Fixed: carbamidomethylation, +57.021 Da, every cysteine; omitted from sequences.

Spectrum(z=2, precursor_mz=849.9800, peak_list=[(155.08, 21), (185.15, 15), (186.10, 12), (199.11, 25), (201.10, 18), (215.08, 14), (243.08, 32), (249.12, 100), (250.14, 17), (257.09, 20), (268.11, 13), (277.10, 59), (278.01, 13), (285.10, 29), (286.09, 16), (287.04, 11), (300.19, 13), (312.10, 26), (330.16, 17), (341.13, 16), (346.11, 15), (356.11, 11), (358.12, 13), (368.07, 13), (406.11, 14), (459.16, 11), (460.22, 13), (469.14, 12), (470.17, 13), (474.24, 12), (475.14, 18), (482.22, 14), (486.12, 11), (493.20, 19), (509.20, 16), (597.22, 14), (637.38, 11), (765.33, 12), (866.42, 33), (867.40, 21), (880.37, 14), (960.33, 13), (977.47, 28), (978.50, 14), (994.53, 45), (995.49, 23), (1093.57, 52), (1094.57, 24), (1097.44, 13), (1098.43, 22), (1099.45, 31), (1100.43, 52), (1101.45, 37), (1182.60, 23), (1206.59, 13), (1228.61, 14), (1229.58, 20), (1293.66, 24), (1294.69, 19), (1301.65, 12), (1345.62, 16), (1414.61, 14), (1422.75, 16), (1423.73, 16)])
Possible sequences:
  YLESLVQTQQQLIK(+8.01) (99%)
Modified residues: a heavy SILAC label on K14; Error: +0.7 ppm; Matched intensity: 48%; Protein: Sorting nexin-2 (SNX2, O60749); Species: Homo sapiens
Annotated peaks: 249.12: a2; 277.10: b2; 1093.57: y9; 994.53: y8; 866.42: y7; 977.47: y8-NH3; 1094.57: y9 isotope; 1293.66: y11; 995.49: y8 isotope; 155.08: y1; 867.40: y7 isotope; 1294.69: y11 isotope; 493.20: b4; 475.14: b4-H2O; 1423.73: y12 isotope; 509.20: y4; 1422.75: y12; 1414.61: b12-NH3; 978.50: y8-NH3 isotope; 406.11: b3; 1206.59: y10; 268.11: y2; 765.33: y6; 1301.65: b11-NH3; 637.38: y5

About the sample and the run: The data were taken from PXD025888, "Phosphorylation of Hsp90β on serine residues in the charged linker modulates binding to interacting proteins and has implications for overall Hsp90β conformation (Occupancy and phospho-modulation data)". This one is from Homo sapiens. Instrument: Orbitrap Fusion. Fragment m/z values are accurate only to about 0.5.